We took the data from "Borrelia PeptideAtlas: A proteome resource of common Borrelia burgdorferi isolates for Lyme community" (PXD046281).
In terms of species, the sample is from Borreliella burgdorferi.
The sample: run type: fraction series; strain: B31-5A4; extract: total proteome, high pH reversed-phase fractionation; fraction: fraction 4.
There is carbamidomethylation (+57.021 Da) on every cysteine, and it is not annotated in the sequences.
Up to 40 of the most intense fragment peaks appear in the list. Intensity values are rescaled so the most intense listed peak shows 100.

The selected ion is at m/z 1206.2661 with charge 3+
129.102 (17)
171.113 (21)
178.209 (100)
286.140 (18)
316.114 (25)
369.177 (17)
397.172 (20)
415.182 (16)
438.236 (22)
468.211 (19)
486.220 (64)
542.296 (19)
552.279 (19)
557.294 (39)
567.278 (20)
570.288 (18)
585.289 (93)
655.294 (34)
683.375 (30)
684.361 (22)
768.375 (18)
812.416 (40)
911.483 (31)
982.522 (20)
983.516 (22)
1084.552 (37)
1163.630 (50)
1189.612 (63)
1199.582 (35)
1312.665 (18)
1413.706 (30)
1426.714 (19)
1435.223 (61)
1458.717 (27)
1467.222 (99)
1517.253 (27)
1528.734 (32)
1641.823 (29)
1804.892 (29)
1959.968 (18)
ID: no confident match
Neutral mass: 3615.776 Da